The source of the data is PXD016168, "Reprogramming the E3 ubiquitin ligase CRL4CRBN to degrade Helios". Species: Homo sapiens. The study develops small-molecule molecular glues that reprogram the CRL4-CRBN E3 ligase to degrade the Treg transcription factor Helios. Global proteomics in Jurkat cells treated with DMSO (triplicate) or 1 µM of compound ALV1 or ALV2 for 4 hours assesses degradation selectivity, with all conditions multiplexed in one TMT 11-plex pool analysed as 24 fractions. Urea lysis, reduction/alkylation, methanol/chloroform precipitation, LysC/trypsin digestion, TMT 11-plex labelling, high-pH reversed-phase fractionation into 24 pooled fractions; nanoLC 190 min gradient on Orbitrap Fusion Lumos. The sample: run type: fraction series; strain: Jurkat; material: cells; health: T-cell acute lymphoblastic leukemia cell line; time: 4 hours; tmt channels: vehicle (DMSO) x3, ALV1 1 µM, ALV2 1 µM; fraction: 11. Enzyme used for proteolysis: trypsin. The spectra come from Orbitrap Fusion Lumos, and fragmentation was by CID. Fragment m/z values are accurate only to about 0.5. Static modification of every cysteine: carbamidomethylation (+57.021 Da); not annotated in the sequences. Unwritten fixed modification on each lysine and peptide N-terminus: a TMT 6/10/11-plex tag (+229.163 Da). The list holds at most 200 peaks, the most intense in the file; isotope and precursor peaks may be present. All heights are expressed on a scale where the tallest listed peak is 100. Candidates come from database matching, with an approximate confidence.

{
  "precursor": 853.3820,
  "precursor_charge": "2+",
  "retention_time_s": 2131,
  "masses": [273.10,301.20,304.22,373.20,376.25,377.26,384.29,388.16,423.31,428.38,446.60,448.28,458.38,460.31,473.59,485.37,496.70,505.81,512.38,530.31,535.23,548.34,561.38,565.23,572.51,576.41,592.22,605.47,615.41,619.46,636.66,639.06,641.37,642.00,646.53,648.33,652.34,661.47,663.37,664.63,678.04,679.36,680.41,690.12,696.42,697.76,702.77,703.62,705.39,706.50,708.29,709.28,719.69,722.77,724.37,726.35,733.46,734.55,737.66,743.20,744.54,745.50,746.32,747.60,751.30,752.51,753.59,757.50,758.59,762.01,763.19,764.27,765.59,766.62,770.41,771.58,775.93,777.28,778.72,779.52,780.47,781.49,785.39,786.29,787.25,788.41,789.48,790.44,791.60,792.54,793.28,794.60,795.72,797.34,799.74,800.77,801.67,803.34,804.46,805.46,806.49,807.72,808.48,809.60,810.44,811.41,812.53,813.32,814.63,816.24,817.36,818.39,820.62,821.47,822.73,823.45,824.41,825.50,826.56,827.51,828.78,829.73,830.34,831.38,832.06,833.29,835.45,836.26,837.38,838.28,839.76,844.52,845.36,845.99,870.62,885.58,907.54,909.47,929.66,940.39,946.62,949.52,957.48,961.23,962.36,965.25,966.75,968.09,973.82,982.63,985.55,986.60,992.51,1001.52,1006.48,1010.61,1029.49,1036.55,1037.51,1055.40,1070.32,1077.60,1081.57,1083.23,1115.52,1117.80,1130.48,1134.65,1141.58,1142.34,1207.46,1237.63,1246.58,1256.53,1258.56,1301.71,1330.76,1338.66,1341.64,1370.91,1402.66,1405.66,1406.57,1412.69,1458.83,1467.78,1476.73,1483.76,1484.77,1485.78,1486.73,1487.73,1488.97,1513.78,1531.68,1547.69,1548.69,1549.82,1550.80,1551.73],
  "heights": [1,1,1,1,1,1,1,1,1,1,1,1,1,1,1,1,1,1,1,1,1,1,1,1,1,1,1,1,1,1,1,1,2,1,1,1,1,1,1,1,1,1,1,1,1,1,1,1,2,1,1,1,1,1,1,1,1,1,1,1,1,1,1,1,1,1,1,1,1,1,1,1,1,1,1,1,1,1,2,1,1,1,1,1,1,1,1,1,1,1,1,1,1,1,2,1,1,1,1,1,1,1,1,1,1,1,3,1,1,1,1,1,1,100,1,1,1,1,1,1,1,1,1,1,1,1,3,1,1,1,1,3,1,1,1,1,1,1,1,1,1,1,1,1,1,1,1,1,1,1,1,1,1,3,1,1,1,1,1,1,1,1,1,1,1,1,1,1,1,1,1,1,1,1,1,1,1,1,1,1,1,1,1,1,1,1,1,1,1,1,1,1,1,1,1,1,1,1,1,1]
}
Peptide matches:
1) AM(+15.99)QEFGTMCTER	about even
Measured neutral mass: 1704.749 Da
Peak labels: 835.45 b5-NH3, 1001.52 y8, 844.52 parent-H2O 2+, 836.26 b5-NH3 13C